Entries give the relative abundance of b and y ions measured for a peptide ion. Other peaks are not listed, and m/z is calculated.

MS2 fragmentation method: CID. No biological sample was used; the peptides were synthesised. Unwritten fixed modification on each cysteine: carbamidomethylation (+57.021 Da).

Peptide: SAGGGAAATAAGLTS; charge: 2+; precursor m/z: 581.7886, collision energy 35
	207.10=24.4 [y2]
	320.18=4.4 [y3]
	377.20=17.8 [y4]
	401.18=15.6 [b6]
	448.24=28.9 [y5]
	472.22=24.4 [b7]
	519.28=40.0 [y6]
	543.25=44.4 [b8]
	620.33=51.1 [y7]
	644.30=31.1 [b9]
	691.36=22.2 [y8]
	715.34=26.7 [b10]
	762.40=20.0 [y9]
	786.37=42.2 [b11]
	833.44=2.2 [y10]
	843.40=8.9 [b12]
	890.46=2.2 [y11]
	947.48=4.4 [y12]
	956.48=100.0 [b13]
	1057.53=6.7 [b14]

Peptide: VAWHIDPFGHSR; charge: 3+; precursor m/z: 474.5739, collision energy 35
	171.11=2.0 [b2]
	175.12=2.0 [y1]
	200.11=2.0 [y3++]
	228.62=3.0 [y4++]
	247.63=4.0 [b4++]
	262.15=3.0 [y2]
	302.15=2.0 [y5++]
	350.68=100.0 [y6++]
	357.19=2.0 [b3]
	361.68=2.0 [b6++]
	399.21=4.0 [y3]
	408.19=3.0 [y7++]
	410.21=2.0 [b7++]
	456.23=37.0 [y4]
	464.74=11.0 [y8++]
	494.25=2.0 [b4]
	512.26=2.0 [b9++]
	533.26=18.0 [y9++]
	580.79=3.0 [b10++]
	603.30=7.0 [y5]
	607.34=3.0 [b5]
	624.30=1.0 [b11++]
	626.30=13.0 [y10++]
	661.82=6.0 [y11++]
	700.35=5.0 [y6]
	722.36=38.0 [b6]
	815.38=2.0 [y7]
	819.41=2.0 [b7]
	928.46=1.0 [y8]

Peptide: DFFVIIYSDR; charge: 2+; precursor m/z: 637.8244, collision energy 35
	263.10=10.0 [b2]
	290.15=17.0 [y2]
	377.18=46.0 [y3]
	410.17=38.0 [b3]
	506.78=24.0 [y8++]
	509.24=60.0 [b4]
	540.24=82.0 [y4]
	580.31=2.0 [y9++]
	622.32=69.0 [b5]
	653.33=71.0 [y5]
	735.41=68.0 [b6]
	766.41=100.0 [y6]
	865.48=29.0 [y7]
	898.47=39.0 [b7]
	985.50=26.0 [b8]
	1012.55=23.0 [y8]
	1100.53=3.0 [b9]

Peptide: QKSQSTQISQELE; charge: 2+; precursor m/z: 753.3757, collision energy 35
	257.16=1.0 [b2]
	261.14=6.0 [y2]
	344.19=2.0 [b3]
	390.19=7.0 [y3]
	394.70=2.0 [b7++]
	472.25=12.0 [b4]
	494.76=2.0 [b9++]
	518.25=9.0 [y4]
	558.79=5.0 [b10++]
	559.28=12.0 [b5]
	605.28=38.0 [y5]
	623.31=25.0 [b11++]
	660.33=22.0 [b6]
	679.85=100.0 [b12++]
	689.35=21.0 [y12++]
	718.36=25.0 [y6]
	788.39=20.0 [b7]
	846.42=24.0 [y7]
	901.47=69.0 [b8]
	947.47=11.0 [y8]
	988.51=21.0 [b9]
	1034.50=11.0 [y9]
	1116.56=18.0 [b10]
	1162.56=4.0 [y10]
	1245.61=18.0 [b11]
	1249.59=11.0 [y11]
	1358.69=2.0 [b12]
	1377.69=2.0 [y12]

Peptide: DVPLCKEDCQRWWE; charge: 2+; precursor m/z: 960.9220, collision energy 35
	425.24=2.0 [b4]
	520.22=2.0 [y3]
	559.24=1.0 [b9++]
	585.27=3.0 [b5]
	604.74=1.0 [y8++]
	668.79=3.0 [y9++]
	676.32=4.0 [y4]
	701.32=3.0 [b11++]
	713.37=3.0 [b6]
	748.81=7.0 [y10++]
	794.36=3.0 [b12++]
	804.38=5.0 [y5]
	805.35=4.0 [y11++]
	842.41=6.0 [b7]
	853.87=100.0 [y12++]
	887.40=15.0 [b13++]
	903.41=55.0 [y13++]
	964.41=4.0 [y6]
	1079.44=7.0 [y7]
	1208.48=11.0 [y8]
	1245.52=2.0 [b10]
	1336.57=5.0 [y9]
	1401.62=3.0 [b11]
	1496.60=3.0 [y10]
	1587.70=1.0 [b12]

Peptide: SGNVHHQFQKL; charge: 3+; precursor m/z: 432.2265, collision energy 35
	132.10=5.6 [y1]
	145.06=12.7 [b2]
	259.10=14.1 [b3]
	260.20=8.5 [y2]
	316.65=5.6 [b6++]
	332.19=8.5 [y5++]
	358.17=8.5 [b4]
	380.68=15.5 [b7++]
	388.26=11.3 [y3]
	400.72=40.8 [y6++]
	454.21=7.0 [b8++]
	469.25=76.1 [y7++]
	495.23=9.9 [b5]
	518.24=11.3 [b9++]
	518.79=60.5 [y8++]
	535.32=11.3 [y4]
	575.81=100.0 [y9++]
	582.29=56.3 [b10++]
	604.32=56.3 [y10++]
	632.29=14.1 [b6]
	663.38=5.6 [y5]
	760.35=1.4 [b7]
	800.44=2.8 [y6]
	907.42=1.4 [b8]
	1035.48=2.8 [b9]
	1036.57=1.4 [y8]

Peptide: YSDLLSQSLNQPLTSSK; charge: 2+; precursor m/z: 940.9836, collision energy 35
	321.18=11.0 [y3]
	366.13=6.0 [b3]
	422.22=14.0 [y4]
	479.21=6.0 [b4]
	535.31=2.0 [y5]
	592.30=16.0 [b5]
	632.36=100.0 [y6]
	679.33=5.0 [b6]
	758.42=3.0 [y14++]
	760.42=20.0 [y7]
	807.39=15.0 [b7]
	815.94=3.0 [y15++]
	859.45=3.0 [y16++]
	874.46=46.0 [y8]
	894.42=9.0 [b8]
	987.55=25.0 [y9]
	1007.50=9.0 [b9]
	1074.58=57.0 [y10]
	1121.55=13.0 [b10]
	1202.64=22.0 [y11]
	1249.61=45.0 [b11]
	1289.67=70.0 [y12]
	1402.75=14.0 [y13]
	1459.74=8.0 [b13]
	1560.79=10.0 [b14]
	1630.86=2.0 [y15]
	1647.82=4.0 [b15]
	1734.85=2.0 [b16]

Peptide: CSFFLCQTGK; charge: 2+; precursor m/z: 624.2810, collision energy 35
	204.13=7.1 [y2]
	248.07=16.7 [b2]
	305.18=11.9 [y3]
	395.14=47.6 [b3]
	427.22=2.4 [y7++]
	433.24=16.7 [y4]
	500.75=21.4 [y8++]
	542.21=21.4 [b4]
	544.27=2.4 [y9++]
	593.27=95.2 [y5]
	655.29=16.7 [b5]
	706.36=85.7 [y6]
	815.32=7.1 [b6]
	853.42=100.0 [y7]
	943.38=7.1 [b7]
	1000.49=71.4 [y8]
	1044.43=9.5 [b8]
	1087.52=4.8 [y9]
	1101.45=7.1 [b9]

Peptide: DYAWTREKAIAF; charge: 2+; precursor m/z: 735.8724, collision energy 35
	237.12=6.0 [y2]
	279.10=30.0 [b2]
	339.69=1.0 [y6++]
	350.13=30.0 [b3]
	397.19=2.0 [b6++]
	417.75=2.0 [y7++]
	421.24=5.0 [y4]
	468.27=3.0 [y8++]
	525.75=4.0 [b8++]
	536.21=11.0 [b4]
	549.34=10.0 [y5]
	561.31=63.0 [y9++]
	596.83=30.0 [y10++]
	617.81=71.0 [b10++]
	637.26=7.0 [b5]
	653.33=35.0 [b11++]
	678.38=100.0 [y6]
	793.36=13.0 [b6]
	834.48=10.0 [y7]
	922.41=26.0 [b7]
	935.53=31.0 [y8]
	1050.50=45.0 [b8]
	1121.54=37.0 [b9]
	1192.65=9.0 [y10]
	1234.62=7.0 [b10]